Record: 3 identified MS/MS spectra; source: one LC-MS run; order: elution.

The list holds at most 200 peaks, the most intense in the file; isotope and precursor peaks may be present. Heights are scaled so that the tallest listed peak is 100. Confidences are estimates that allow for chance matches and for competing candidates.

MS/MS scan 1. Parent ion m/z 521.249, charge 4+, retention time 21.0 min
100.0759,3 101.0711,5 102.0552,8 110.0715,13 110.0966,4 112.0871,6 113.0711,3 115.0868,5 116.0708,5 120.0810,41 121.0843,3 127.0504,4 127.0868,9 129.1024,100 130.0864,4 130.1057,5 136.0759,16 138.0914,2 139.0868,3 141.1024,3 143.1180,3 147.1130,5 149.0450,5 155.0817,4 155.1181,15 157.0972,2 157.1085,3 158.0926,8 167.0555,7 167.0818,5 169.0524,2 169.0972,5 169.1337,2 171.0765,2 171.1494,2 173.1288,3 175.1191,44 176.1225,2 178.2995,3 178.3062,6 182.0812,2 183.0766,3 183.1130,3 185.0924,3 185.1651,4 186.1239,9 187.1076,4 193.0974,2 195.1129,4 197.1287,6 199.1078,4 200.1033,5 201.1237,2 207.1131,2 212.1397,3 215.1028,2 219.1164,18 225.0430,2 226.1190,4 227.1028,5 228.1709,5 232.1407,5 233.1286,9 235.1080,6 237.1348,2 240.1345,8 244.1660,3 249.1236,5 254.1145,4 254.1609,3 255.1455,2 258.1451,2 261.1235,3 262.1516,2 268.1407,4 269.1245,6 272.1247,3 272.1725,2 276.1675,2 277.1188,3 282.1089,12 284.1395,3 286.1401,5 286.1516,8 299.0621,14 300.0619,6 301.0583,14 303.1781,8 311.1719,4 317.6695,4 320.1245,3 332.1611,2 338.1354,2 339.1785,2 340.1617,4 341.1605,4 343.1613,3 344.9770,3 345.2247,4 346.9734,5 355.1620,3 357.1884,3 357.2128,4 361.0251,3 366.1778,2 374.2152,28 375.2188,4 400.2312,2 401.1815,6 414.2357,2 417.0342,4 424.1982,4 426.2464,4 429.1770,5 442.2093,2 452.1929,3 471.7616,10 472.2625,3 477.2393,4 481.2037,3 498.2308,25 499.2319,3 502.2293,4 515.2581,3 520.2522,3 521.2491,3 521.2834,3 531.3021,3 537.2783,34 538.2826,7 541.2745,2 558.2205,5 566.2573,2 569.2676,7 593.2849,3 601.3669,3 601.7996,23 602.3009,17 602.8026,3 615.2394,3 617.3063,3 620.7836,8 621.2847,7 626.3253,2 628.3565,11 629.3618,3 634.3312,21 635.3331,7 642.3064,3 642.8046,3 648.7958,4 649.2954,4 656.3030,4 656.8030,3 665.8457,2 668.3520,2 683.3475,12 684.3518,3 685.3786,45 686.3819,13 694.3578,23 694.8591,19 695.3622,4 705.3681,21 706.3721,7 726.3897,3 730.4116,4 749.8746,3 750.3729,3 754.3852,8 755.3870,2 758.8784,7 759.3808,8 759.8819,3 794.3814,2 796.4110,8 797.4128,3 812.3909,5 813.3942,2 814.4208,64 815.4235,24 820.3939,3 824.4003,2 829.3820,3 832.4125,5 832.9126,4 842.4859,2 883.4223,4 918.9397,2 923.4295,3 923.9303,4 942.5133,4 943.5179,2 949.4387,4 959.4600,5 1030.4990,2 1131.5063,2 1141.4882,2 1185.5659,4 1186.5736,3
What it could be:
#1 M(+15.99)VGDFEGKPREDAPYAQR, 99%
Ion assignments: Q immonium (101.0711); E immonium (102.0552); R-NH3 immonium (112.0871); F immonium (120.0810); F immonium M+1 (121.0843); Y immonium (136.0759); y1-H2O (157.1085); y1-NH3 (158.0926); y1 (175.1191); y1 M+1 (176.1225); b2-CH4SO (183.1130); a2 (219.1164); b3-CH4SO (240.1345); int VGD (272.1247); y2-NH3 (286.1516); y2 (303.1781); y5²⁺ (317.6695); int GDF (320.1245); int APY (332.1611); b4-CH4SO (355.1620); y3-NH3 (357.1884); y3 (374.2152); y3 M+1 (375.2188); int RED (401.1815); int PRED (498.2308); int PRED M+1 (499.2319); b5-CH4SO (502.2293); precursor⁴⁺ (521.2491); y4 (537.2783); y4 M+1 (538.2826); int PREDA (569.2676); y10-NH3²⁺ (593.2849); y10²⁺ (601.7996); y10²⁺ M+1 (602.3009); y10²⁺ M+2 (602.8026); y5-NH3 (617.3063); y5 (634.3312); y5 M+1 (635.3331); y11²⁺ (665.8457); y12²⁺ (694.3578); y12²⁺ M+1 (694.8591); y12²⁺ M+2 (695.3622); y6 (705.3681); y6 M+1 (706.3721); y13-H2O²⁺ (749.8746); y13-NH3²⁺ (750.3729); y13²⁺ (758.8784); y13²⁺ M+1 (759.3808); y13²⁺ M+2 (759.8819); y7 (820.3939); y14²⁺ (832.4125); y14²⁺ M+1 (832.9126); y8 (949.4387); y17-NH3²⁺ (959.4600); y10-NH3 (1185.5659); y10-NH3 M+1 (1186.5736)
Probably co-isolated: VKEGPWLGR, 2+, precursor 521.30. Ions: b2 (228.1709); y2 (232.1407); y3 (345.2247); b3 (357.2128); b4 (414.2357); y4 (531.3021); y5 (628.3565); y6 (685.3786); y7 (814.4208); y8 (942.5133)

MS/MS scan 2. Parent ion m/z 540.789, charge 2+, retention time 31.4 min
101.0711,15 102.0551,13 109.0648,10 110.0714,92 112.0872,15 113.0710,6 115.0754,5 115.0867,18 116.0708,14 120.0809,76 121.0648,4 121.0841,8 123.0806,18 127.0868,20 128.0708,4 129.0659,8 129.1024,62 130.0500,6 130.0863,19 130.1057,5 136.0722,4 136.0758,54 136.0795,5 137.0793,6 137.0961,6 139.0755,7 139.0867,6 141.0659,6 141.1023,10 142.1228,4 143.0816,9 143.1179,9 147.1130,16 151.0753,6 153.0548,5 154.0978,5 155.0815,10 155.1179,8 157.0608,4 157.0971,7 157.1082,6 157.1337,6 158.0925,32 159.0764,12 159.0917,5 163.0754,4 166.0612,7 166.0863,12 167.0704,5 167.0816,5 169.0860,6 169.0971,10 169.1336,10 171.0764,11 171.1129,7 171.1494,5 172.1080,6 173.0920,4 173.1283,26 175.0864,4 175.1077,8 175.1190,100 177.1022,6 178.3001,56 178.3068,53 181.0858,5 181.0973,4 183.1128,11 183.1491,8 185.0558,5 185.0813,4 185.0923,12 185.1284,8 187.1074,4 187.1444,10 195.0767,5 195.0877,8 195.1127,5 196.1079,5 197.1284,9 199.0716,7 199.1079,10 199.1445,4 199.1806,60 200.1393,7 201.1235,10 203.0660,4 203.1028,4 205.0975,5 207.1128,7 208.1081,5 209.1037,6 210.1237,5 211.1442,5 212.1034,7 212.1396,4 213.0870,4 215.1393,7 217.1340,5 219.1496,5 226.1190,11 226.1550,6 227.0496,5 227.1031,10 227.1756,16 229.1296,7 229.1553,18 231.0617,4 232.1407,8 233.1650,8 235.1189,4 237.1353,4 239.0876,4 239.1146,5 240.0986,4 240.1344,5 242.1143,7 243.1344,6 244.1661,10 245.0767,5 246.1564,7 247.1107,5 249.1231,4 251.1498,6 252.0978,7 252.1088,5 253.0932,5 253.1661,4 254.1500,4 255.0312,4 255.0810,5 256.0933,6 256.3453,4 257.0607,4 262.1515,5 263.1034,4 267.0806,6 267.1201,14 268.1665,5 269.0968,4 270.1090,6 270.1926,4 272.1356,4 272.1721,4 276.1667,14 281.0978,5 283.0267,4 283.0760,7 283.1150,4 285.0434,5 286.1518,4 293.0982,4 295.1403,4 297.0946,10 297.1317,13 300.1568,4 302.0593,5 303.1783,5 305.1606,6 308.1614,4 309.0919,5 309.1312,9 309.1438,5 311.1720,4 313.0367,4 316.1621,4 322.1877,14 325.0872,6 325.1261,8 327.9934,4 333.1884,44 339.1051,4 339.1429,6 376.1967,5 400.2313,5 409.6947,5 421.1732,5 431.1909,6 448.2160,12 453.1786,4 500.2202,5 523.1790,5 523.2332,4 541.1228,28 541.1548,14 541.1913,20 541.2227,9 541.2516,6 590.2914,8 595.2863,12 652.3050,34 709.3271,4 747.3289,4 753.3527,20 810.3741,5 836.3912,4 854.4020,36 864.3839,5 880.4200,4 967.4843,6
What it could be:
#1 LLTTGFDSAR, 99%
Ion assignments: R-NH3 immonium (112.0872); F immonium (120.0809); F immonium M+1 (121.0841); y1-H2O (157.1082); y1-NH3 (158.0925); y1 (175.1190); a2 (199.1806); b2 (227.1756); y2-NH3 (229.1296); y2 (246.1564); y3-NH3 (316.1621); y3 (333.1884); int TGFD (421.1732); y4-NH3 (431.1909); y4 (448.2160); y5 (595.2863); y6 (652.3050); y7 (753.3527); y8-H2O (836.3912); y8 (854.4020); y9 (967.4843)

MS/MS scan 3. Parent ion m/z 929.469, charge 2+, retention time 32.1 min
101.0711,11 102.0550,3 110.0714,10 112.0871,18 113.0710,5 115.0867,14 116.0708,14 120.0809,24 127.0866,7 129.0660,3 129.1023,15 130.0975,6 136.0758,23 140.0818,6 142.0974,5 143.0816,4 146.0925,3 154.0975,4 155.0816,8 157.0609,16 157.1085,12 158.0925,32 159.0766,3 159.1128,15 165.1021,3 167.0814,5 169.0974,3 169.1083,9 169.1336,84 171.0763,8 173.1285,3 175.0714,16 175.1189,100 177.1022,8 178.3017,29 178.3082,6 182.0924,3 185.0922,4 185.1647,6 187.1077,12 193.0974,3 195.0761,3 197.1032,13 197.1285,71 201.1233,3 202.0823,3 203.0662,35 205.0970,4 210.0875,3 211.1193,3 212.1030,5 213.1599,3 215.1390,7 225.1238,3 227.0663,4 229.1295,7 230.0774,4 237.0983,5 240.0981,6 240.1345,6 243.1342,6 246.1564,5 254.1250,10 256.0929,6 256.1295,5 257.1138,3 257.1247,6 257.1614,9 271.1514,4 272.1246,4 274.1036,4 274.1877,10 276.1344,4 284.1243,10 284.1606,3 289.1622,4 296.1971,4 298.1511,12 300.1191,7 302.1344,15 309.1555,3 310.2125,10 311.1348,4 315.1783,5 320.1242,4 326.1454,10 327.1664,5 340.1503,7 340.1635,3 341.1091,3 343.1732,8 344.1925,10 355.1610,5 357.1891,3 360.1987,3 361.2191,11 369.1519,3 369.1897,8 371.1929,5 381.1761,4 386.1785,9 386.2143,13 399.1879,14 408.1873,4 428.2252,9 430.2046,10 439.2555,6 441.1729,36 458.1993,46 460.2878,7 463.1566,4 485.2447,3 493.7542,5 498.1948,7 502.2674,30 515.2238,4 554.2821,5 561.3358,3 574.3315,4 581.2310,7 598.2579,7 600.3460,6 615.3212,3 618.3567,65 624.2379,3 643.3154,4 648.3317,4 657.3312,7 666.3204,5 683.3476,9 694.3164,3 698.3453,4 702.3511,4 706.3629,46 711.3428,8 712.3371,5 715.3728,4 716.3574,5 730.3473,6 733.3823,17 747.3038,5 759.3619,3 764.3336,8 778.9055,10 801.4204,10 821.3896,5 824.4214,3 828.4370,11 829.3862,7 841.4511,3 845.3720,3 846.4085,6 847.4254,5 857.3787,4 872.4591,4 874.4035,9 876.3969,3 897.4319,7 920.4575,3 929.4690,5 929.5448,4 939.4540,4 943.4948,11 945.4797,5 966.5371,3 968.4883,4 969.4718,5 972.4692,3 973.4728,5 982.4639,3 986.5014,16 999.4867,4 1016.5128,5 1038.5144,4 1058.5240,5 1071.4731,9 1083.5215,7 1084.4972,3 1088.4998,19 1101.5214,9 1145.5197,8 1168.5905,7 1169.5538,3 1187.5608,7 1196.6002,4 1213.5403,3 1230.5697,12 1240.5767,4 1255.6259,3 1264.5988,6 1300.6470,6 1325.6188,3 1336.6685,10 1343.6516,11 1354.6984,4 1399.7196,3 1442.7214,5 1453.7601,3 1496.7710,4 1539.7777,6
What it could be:
#1 SDVPVIEDNRDGTVSVR, 99%
Ion assignments: E immonium (102.0550); R-NH3 immonium (112.0871); y1-H2O (157.1085); y1-NH3 (158.0925); a2 (175.0714); y1 (175.1189); b2 (203.0662); int DGT-H2O (256.0929); y2-NH3 (257.1614); int DGT (274.1036); y2 (274.1877); b3-H2O (284.1243); int VPV (296.1971); b3 (302.1344); int PVI (310.2125); y3-NH3 (344.1925); y3 (361.2191); a4 (371.1929); b4-H2O (381.1761); int DNR (386.1785); b4 (399.1879); int RDGT (430.2046); int PVIE (439.2555); y4 (460.2878); y9-NH3²⁺ (493.7542); y9²⁺ (502.2674); int PVIED (554.2821); y5 (561.3358); y6-H2O (600.3460); y6 (618.3567); y7-H2O (715.3728); y7-NH3 (716.3574); y7 (733.3823); y14²⁺ (778.9055); y15²⁺ (828.4370); y8-NH3 (872.4591); precursor-H2O²⁺ (920.4575); precursor²⁺ (929.4690); y9-NH3 (986.5014); y10-NH3 (1101.5214); y11-NH3 (1230.5697); b11 (1240.5767); y12-NH3 (1343.6516); y13-NH3 (1442.7214); y14-NH3 (1539.7777)
Probably co-isolated: RGEDGM(+15.99)LYVDGFQQAR, 2+, precursor 929.43. Ions: y2 (246.1564); b3 (343.1732); b4 (458.1993); b5 (515.2238); y6 (706.3629); y7 (821.3896); y9 (1083.5215); y10 (1196.6002)

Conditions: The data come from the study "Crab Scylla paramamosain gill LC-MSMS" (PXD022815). Organism of origin: Scylla paramamosain. The peptides come from proteins digested with trypsin. MS2 spectra: HCD, acquired on Orbitrap Fusion Lumos.